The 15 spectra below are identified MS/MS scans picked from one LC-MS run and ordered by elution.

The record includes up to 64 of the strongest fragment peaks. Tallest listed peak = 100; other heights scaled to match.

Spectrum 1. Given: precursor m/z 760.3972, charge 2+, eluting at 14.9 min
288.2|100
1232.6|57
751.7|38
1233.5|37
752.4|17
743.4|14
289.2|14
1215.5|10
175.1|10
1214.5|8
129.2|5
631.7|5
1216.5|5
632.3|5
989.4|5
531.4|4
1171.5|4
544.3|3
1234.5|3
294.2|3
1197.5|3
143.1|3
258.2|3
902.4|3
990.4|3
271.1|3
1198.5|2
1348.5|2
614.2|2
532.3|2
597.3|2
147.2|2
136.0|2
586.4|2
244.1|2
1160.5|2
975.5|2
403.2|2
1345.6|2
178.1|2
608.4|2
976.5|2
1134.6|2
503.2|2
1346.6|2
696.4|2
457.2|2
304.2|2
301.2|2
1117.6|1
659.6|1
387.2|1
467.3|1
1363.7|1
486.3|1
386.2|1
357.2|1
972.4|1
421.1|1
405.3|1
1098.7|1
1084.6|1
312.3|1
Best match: QEFGREIEKDIR (prob. 0.99)
Modifications: none; Monoisotopic mass: 1518.7791 Da; Bonds covered: 6 of 11; Neutral mass: 1518.780 Da
Explained peaks: 175.1: y1, 288.2: y2, 531.4: y4, 902.4: y7, 258.2: b2, 989.4: b8, 1117.6: b9, 1232.6: b10, 271.1: y2-NH3, 1214.5: b10-H2O, 1215.5: b10-NH3, 751.7: parent-H2O++, 990.4: b8 iso1, 1216.5: b10-NH3 iso1, 1233.5: b10 iso1

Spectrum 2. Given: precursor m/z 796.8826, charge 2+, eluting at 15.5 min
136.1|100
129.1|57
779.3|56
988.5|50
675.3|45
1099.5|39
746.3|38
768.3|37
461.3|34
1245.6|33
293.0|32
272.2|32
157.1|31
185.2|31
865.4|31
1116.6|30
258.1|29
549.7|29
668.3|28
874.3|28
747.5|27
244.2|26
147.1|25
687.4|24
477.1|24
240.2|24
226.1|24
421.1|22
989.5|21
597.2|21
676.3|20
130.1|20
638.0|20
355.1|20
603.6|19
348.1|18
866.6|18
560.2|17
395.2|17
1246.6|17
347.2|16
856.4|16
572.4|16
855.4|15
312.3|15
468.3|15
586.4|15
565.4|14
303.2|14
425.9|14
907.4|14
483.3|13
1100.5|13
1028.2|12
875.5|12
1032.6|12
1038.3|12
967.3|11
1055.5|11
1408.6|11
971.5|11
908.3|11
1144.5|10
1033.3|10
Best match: ALYEQNQADVNEAK (prob. 0.99)
Modifications: none; Monoisotopic mass: 1591.7478 Da; Bonds covered: 11 of 13; Neutral mass: 1591.751 Da
Explained peaks: 147.1: y1, 347.2: y3, 461.3: y4, 560.2: y5, 675.3: y6, 746.3: y7, 874.3: y8, 988.5: y9, 1116.6: y10, 1245.6: y11, 1408.6: y12, 185.2: b2, 348.1: b3, 477.1: b4, 1033.3: b9, 1246.6: b11, 129.1: y1-H2O, 856.4: y8-H2O, 1099.5: y10-NH3, 157.1: a2, 136.1: Y immonium, 676.3: y6 iso1, 875.5: y8 iso1, 989.5: y9 iso1, 1100.5: y10-NH3 iso1

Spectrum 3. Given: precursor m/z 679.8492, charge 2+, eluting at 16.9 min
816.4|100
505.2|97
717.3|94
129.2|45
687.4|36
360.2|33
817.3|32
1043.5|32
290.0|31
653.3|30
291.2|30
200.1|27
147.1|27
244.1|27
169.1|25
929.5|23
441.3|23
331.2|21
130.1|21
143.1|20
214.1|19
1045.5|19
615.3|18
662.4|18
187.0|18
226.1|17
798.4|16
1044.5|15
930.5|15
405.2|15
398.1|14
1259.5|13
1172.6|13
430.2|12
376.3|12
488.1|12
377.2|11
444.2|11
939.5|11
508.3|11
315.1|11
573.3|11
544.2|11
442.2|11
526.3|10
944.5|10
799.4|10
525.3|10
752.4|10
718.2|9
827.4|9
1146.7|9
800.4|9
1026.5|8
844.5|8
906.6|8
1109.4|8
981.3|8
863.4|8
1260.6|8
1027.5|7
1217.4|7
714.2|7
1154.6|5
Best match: VSENIENNVNVK (prob. 0.99)
Modifications: none; Monoisotopic mass: 1357.6838 Da; Bonds covered: 9 of 11; Neutral mass: 1357.684 Da
Explained peaks: 147.1: y1, 360.2: y3, 573.3: y5, 687.4: y6, 816.4: y7, 929.5: y8, 1043.5: y9, 1172.6: y10, 1259.5: y11, 187.0: b2, 430.2: b4, 129.2: y1-H2O, 441.3: y4-H2O, 798.4: y7-H2O, 1026.5: y9-NH3, 1154.6: y10-H2O, 169.1: b2-H2O, 525.3: b5-H2O, 526.3: b5-NH3, 799.4: y7-H2O iso1, 817.3: y7 iso1, 930.5: y8 iso1, 1044.5: y9 iso1, 1260.6: y11 iso1

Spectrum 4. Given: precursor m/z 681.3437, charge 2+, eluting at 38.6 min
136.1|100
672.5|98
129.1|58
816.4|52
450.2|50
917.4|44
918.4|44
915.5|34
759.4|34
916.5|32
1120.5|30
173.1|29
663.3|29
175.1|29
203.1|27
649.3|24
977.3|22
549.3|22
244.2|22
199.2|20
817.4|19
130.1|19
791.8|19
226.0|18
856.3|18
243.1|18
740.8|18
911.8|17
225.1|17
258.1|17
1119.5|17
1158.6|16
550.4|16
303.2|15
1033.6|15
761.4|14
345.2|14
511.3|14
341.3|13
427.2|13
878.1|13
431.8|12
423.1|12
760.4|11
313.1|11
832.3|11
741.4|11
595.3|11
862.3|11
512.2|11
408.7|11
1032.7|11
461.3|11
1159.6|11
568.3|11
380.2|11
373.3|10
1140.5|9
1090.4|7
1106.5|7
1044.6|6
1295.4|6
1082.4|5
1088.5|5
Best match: QNSDTGPLVFQR (prob. 0.99)
Modifications: none; Monoisotopic mass: 1360.6735 Da; Bonds covered: 8 of 11; Neutral mass: 1360.673 Da
Explained peaks: 175.1: y1, 303.2: y2, 450.2: y3, 549.3: y4, 759.4: y6, 380.2: y6++, 816.4: y7, 408.7: y7++, 917.4: y8, 1119.5: y10, 243.1: b2, 741.4: y6-H2O, 225.1: b2-H2O, 226.0: b2-NH3, 313.1: b3-NH3, 427.2: b4-H2O, 672.5: parent-H2O++, 760.4: y6 iso1, 817.4: y7 iso1

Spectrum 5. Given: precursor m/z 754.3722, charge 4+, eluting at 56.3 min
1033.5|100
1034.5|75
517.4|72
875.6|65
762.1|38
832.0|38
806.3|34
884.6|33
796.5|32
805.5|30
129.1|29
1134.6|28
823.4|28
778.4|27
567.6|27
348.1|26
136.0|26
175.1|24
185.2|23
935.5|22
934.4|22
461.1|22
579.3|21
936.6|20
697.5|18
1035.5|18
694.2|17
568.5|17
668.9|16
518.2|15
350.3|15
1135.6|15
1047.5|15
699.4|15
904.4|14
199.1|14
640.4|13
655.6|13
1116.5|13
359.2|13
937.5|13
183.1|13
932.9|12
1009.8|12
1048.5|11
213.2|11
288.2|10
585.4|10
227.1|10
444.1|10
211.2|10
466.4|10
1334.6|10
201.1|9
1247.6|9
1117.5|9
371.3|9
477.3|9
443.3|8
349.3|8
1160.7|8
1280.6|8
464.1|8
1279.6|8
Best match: VLHMDRNSYYGGESASITPLEDLYKR (prob. 0.99)
Modifications: none; Monoisotopic mass: 3013.4604 Da; Bonds covered: 16 of 25; Neutral mass: 3013.460 Da
Explained peaks: 175.1: y1, 466.4: y3, 579.3: y4, 823.4: y6, 1033.5: y8, 517.4: y8++, 1134.6: y9, 1247.6: y10, 1334.6: y11, 213.2: b2, 477.3: b8++, 1116.5: b9, 1279.6: b10, 640.4: b10++, 668.9: b11++, 697.5: b12++, 762.1: b13++, 805.5: b14++, 884.6: b16++, 464.1: b4-NH3, 935.5: b8-H2O, 796.5: b14-H2O++, 832.0: b15-H2O++, 875.6: b16-H2O++, 185.2: a2, 136.0: Y immonium, 1034.5: y8 iso1, 1117.5: b9 iso1, 1135.6: y9 iso1, 1280.6: b10 iso1

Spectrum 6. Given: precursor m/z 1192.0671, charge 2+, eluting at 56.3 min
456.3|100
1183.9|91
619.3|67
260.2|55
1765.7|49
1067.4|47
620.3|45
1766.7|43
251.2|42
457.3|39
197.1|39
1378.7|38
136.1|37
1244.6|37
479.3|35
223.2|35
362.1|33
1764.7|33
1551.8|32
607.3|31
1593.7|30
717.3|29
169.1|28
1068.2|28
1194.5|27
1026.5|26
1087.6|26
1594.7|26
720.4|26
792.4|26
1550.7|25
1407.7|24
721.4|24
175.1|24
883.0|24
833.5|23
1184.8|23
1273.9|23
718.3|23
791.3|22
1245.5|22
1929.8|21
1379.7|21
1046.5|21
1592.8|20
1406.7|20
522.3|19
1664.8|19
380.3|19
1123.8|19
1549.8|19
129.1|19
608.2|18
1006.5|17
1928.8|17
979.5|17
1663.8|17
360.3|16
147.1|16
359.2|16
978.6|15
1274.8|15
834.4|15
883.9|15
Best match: IARDMQYTTYYADGDYPVIK (prob. 0.90)
Modifications: none; Monoisotopic mass: 2382.1202 Da; Bonds covered: 7 of 19; Neutral mass: 2382.120 Da
Explained peaks: 147.1: y1, 260.2: y2, 359.2: y3, 619.3: y5, 791.3: y7, 979.5: b8, 1406.7: b11, 1592.8: b13, 1764.7: b15, 883.0: b15++, 129.1: y1-H2O, 717.3: y6-NH3, 456.3: y4 or b4, 1183.9: parent-NH3++, 136.1: Y immonium

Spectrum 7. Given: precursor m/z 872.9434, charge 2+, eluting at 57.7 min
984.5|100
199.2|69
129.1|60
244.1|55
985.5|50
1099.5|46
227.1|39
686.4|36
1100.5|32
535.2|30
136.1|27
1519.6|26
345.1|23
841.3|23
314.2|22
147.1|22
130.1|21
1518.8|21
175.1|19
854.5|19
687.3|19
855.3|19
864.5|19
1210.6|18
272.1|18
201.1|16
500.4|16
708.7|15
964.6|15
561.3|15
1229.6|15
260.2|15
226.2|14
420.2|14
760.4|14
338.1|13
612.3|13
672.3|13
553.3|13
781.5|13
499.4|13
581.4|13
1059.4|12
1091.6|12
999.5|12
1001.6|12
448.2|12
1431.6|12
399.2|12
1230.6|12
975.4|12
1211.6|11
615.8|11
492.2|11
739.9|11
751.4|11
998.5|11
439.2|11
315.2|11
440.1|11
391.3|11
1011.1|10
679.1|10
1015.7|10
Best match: IISCTQDPSNPSELLK (prob. 0.90)
Modifications: none; Monoisotopic mass: 1743.8713 Da; Bonds covered: 7 of 15; Neutral mass: 1743.872 Da
Explained peaks: 147.1: y1, 260.2: y2, 686.4: y6, 984.5: y9, 1099.5: y10, 1431.6: y13, 1518.8: y14, 227.1: b2, 314.2: b3, 1059.4: b10, 129.1: y1-H2O, 1210.6: y11-NH3, 399.2: b4-H2O, 841.3: b8-NH3, 199.2: a2, 687.3: y6 iso1, 985.5: y9 iso1, 1100.5: y10 iso1, 1211.6: y11-NH3 iso1

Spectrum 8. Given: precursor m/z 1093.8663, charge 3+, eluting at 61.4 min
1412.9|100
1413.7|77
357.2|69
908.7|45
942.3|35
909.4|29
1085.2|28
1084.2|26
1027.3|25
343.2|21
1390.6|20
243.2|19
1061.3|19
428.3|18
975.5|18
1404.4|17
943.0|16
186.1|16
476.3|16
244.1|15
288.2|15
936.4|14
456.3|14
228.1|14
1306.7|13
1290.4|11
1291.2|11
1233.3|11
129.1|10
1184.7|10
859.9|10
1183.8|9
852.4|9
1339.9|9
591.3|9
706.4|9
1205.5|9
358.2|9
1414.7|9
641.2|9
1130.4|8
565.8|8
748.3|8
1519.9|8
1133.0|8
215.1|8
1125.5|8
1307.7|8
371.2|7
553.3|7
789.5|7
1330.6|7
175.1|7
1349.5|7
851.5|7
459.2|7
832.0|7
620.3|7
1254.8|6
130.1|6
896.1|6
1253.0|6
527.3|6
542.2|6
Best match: IENVPFDVTVLHESPAMAAQHGMVDDGSGKK (prob. 0.99)
Modifications: none; Monoisotopic mass: 3278.5700 Da; Bonds covered: 13 of 30; Neutral mass: 3278.577 Da
Explained peaks: 476.3: y5, 591.3: y6, 706.4: y7, 936.4: y9, 1130.4: y11, 565.8: y11++, 1027.3: y20++, 1133.0: y22++, 1183.8: y23++, 789.5: y23+++, 1233.3: y24++, 1412.9: y27++, 942.3: y27+++, 243.2: b2, 357.2: b3, 456.3: b4, 553.3: b5, 129.1: y1-H2O, 459.2: y5-NH3, 215.1: a2, 428.3: a4, 358.2: b3 iso1

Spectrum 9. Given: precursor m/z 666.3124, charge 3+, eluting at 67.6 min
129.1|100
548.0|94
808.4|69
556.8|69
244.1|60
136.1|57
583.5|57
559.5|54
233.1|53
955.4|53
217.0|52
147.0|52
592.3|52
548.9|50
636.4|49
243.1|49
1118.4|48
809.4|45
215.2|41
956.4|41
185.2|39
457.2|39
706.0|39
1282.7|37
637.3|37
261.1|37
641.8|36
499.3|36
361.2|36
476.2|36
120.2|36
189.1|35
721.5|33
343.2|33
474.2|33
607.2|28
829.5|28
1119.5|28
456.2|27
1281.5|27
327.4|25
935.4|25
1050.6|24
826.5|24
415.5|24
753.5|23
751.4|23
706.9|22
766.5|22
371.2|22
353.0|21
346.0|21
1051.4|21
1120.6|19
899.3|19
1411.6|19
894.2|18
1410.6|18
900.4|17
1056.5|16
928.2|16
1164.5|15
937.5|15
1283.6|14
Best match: ICEQIEYYFGDHNLPR (prob. 0.99)
Modifications: none; Monoisotopic mass: 1995.9149 Da; Bonds covered: 11 of 15; Neutral mass: 1995.915 Da
Explained peaks: 499.3: y4, 636.4: y5, 751.4: y6, 808.4: y7, 955.4: y8, 1118.4: y9, 1281.5: y10, 641.8: y10++, 1410.6: y11, 706.0: y11++, 826.5: y13++, 217.0: b2, 346.0: b3, 474.2: b4, 753.5: y12-H2O++, 456.2: b4-H2O, 189.1: a2, 120.2: F immonium, 136.1: Y immonium, 809.4: y7 iso1, 956.4: y8 iso1, 1119.5: y9 iso1, 1411.6: y11 iso1

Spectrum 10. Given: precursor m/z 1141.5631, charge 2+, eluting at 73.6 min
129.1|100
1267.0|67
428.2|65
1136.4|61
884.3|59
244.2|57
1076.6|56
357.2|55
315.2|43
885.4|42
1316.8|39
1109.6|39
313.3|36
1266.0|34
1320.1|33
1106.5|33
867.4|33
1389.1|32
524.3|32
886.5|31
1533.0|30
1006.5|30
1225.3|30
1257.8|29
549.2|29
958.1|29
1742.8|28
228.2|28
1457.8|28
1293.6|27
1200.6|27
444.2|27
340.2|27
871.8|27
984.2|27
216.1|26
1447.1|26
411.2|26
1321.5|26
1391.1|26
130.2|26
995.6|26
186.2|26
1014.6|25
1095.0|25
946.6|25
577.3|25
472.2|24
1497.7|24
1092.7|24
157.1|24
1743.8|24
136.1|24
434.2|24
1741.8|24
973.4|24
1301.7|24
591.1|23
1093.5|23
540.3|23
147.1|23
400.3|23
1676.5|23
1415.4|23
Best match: LNEAIEDCTNAIKLDDTYIK (prob. 0.99)
Modifications: none; Monoisotopic mass: 2281.1148 Da; Bonds covered: 10 of 19; Neutral mass: 2281.112 Da
Explained peaks: 147.1: y1, 524.3: y4, 867.4: y7, 995.6: y8, 1293.6: y11, 1497.7: y13, 1741.8: y15, 228.2: b2, 357.2: b3, 428.2: b4, 129.1: y1-H2O, 340.2: b3-NH3, 411.2: b4-NH3, 400.3: a4, 136.1: Y immonium, 1742.8: y15 iso1

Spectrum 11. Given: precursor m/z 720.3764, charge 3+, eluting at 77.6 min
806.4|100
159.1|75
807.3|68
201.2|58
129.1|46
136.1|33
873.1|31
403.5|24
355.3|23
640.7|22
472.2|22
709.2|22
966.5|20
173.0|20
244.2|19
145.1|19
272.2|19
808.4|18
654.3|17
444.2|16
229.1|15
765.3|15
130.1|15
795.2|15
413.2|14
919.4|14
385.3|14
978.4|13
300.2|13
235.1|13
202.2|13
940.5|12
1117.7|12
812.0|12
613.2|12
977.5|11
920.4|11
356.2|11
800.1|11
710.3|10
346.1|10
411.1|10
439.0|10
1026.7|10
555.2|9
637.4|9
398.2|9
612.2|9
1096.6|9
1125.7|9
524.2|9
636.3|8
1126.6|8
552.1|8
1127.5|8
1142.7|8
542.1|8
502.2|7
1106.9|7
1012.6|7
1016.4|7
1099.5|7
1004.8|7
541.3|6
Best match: DIWGVEPSDLKIPPPNEPR (prob. 0.99)
Modifications: none; Monoisotopic mass: 2158.1059 Da; Bonds covered: 10 of 18; Neutral mass: 2158.107 Da
Explained peaks: 272.2: y2, 612.2: y5, 709.2: y6, 355.3: y6++, 806.4: y7, 919.4: y8, 524.2: y9++, 795.2: y14++, 873.1: y16++, 229.1: b2, 472.2: b4, 1142.7: y10-H2O, 444.2: a4, 201.2: a2 or y3++, 159.1: W immonium, 710.3: y6 iso1

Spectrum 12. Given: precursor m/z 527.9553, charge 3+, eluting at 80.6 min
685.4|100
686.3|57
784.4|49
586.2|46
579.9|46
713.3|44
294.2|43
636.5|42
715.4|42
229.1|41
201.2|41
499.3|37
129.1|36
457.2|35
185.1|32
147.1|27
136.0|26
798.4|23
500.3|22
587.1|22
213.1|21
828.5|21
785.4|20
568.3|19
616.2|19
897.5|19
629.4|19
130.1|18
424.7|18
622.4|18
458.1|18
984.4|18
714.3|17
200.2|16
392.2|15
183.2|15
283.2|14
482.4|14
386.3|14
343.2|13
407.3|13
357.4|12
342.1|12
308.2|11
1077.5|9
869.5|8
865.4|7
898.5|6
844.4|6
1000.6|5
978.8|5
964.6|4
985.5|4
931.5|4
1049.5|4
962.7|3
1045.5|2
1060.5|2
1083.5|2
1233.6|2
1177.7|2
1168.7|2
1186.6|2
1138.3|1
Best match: KQELVDALVEYFK (prob. 0.99)
Modifications: none; Monoisotopic mass: 1580.8450 Da; Bonds covered: 10 of 12; Neutral mass: 1580.844 Da
Explained peaks: 147.1: y1, 294.2: y2, 457.2: y3, 586.2: y4, 685.4: y5, 343.2: y5++, 798.4: y6, 869.5: y7, 984.4: y8, 1083.5: y9, 386.3: b3, 499.3: b4, 713.3: b6, 357.4: b6++, 784.4: b7, 897.5: b8, 229.1: a2, 129.1: b2++ or y1-H2O, 136.0: Y immonium, 587.1: y4 iso1, 686.3: y5 iso1, 714.3: b6 iso1, 785.4: b7 iso1, 898.5: b8 iso1, 985.5: y8 iso1

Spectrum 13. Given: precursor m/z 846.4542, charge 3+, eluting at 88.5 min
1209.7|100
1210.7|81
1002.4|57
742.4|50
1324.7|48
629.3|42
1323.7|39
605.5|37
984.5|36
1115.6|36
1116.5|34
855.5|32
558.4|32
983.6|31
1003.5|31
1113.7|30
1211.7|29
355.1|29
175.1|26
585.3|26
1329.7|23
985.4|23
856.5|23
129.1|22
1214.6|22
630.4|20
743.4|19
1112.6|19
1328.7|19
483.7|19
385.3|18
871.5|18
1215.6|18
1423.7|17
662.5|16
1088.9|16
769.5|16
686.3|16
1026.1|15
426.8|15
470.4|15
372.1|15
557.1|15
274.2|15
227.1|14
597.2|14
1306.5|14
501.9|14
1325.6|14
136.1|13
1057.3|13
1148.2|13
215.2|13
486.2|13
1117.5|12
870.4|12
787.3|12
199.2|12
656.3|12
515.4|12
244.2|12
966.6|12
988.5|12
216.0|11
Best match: AHYNVTTTNIVNPEQLLNQIVR (prob. 0.99)
Modifications: none; Monoisotopic mass: 2536.3398 Da; Bonds covered: 17 of 21; Neutral mass: 2536.341 Da
Explained peaks: 175.1: y1, 274.2: y2, 515.4: y4, 629.3: y5, 742.4: y6, 855.5: y7, 983.6: y8, 1112.6: y9, 1209.7: y10, 605.5: y10++, 1323.7: y11, 662.5: y11++, 372.1: b3, 486.2: b4, 585.3: b5, 686.3: b6, 787.3: b7, 1002.4: b9, 501.9: b9++, 1115.6: b10, 558.4: b10++, 1214.6: b11, 1328.7: b12, 966.6: y8-NH3, 870.4: b8-H2O, 984.5: b9-H2O, 656.3: b12-NH3++ or b12-H2O++, 136.1: Y immonium, 630.4: y5 iso1, 743.4: y6 iso1, 856.5: y7 iso1, 1003.5: b9 iso1, 1210.7: y10 iso1, 1215.6: b11 iso1

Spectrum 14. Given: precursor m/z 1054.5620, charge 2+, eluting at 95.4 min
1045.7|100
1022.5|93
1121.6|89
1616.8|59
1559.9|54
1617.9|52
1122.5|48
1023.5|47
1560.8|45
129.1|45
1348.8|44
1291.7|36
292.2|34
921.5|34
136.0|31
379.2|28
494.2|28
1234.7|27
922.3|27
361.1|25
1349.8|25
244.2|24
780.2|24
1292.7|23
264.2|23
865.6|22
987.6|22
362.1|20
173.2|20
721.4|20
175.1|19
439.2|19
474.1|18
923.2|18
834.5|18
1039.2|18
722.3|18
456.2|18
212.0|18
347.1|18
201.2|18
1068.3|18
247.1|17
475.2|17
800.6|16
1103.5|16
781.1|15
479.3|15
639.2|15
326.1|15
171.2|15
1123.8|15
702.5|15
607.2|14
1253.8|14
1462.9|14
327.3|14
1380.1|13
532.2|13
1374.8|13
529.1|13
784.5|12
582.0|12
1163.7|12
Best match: QYSLGPNGGIVTSLNLFATR (prob. 0.99)
Modifications: none; Monoisotopic mass: 2107.1062 Da; Bonds covered: 17 of 19; Neutral mass: 2107.109 Da
Explained peaks: 175.1: y1, 347.1: y3, 494.2: y4, 607.2: y5, 721.4: y6, 834.5: y7, 921.5: y8, 1022.5: y9, 1121.6: y10, 1234.7: y11, 1291.7: y12, 1348.8: y13, 1462.9: y14, 1559.9: y15, 1616.8: y16, 865.6: y17++, 292.2: b2, 379.2: b3, 987.6: b10, 361.1: b3-H2O, 532.2: b5-NH3, 264.2: a2, 1045.7: parent-H2O++, 136.0: Y immonium, 1023.5: y9 iso1, 1122.5: y10 iso1, 1292.7: y12 iso1, 1349.8: y13 iso1, 1560.8: y15 iso1, 1617.9: y16 iso1

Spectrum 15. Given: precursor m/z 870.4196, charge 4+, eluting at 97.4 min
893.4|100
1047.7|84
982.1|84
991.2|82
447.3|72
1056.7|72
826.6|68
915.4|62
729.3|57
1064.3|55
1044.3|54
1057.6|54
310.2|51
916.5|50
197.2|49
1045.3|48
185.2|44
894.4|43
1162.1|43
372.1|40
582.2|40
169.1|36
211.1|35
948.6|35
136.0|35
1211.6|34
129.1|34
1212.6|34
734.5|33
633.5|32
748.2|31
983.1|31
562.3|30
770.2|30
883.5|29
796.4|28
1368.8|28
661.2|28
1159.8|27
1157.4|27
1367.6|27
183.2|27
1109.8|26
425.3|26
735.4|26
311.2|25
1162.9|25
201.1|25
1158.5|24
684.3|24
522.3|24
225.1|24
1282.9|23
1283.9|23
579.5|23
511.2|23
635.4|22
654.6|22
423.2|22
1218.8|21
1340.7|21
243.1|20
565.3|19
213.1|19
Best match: SHFIDKETGQEHELIESMPLLEWFANSYK (prob. 0.99)
Modifications: none; Monoisotopic mass: 3477.6551 Da; Bonds covered: 13 of 28; Neutral mass: 3477.649 Da
Explained peaks: 310.2: y2, 511.2: y4, 582.2: y5, 729.3: y6, 915.4: y7, 1044.3: y8, 1157.4: y9, 579.5: y9++, 684.3: y11++, 225.1: b2, 372.1: b3, 243.1: b4++, 826.6: b14++, 991.2: b17++, 661.2: b17+++, 1056.7: b18++, 1282.9: b22++, 129.1: y1-H2O, 565.3: y5-NH3, 197.2: a2, 136.0: Y immonium, 1158.5: y9 iso1

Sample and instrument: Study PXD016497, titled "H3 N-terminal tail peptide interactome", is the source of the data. Origin (species): Xenopus laevis. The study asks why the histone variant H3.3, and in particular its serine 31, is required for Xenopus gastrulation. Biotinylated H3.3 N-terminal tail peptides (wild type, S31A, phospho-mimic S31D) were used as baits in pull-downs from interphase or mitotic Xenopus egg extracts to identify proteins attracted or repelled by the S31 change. Experimental condition: material: egg extract; extract: biotinylated H3.3 N-terminal tail peptide pull-down, streptavidin beads. Proteolysis: trypsin. Instrument: Orbitrap Fusion, HCD. The fragment scans are low resolution (about ±0.5 m/z).